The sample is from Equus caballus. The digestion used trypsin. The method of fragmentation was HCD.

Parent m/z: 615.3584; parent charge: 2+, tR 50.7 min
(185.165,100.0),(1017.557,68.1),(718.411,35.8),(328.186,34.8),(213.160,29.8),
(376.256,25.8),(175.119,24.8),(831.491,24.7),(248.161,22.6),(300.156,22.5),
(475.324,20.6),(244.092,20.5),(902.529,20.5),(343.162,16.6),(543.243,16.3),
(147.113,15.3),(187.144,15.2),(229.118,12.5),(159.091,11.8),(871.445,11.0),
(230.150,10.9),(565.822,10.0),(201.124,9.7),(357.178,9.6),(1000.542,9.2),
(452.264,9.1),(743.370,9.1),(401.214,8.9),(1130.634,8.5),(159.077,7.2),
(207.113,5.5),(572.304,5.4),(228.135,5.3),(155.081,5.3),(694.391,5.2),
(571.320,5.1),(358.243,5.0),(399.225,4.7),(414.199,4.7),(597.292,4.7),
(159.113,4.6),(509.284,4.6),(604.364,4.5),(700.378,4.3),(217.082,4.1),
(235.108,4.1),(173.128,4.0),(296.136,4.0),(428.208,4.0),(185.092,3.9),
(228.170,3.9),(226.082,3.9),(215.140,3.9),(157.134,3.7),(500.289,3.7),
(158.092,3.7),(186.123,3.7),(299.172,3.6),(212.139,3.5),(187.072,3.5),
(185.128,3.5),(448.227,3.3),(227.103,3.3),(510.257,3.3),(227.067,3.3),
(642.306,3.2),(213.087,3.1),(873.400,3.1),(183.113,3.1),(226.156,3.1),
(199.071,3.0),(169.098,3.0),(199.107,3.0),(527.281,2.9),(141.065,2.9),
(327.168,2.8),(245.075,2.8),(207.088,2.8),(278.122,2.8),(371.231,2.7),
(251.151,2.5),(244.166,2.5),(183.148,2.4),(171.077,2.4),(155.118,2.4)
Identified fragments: y1 +K 147.11 | y2 +T 248.16 | y3 +K 376.26 | y4 +V 475.32 | y5 +E 604.36 | y6 +N 718.41 | y7 +L 831.49 | y8 +A 902.53 | y9 +D 1017.56 | y9^2 509.28 | y10 +L 1130.63 | y10^2 565.82 | b2 +VL 213.16 | b3 +D 328.19 | b4 +A 399.23 | y2-18 230.15 | y3-18 358.24 | y9-17 1000.54 | a2 185.17 | a4 371.23 | internal AL-28 157.13 | internal DA-28 159.08 | internal AL 185.13 | internal DA 187.07 | internal LD-28 201.12 | internal NE-18 226.08 | internal LN 228.14 | internal VK 228.17 | internal LD 229.12 | internal NE 244.09 | internal ALN 299.17 | internal LDA 300.16 | internal NEV 343.16 | internal LNE 357.18 | internal DALN 414.20
Candidates, best first:
1. VLDALNEVKTK	near certain, 99%
Modifications: none
Molecular formula: C54H96N14O18
Calculated monoisotopic mass: 1228.7027 Da
Error: -0.4 ppm
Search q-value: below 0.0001
Neutral mass: 1228.702 Da
Residues the ladder does not order: none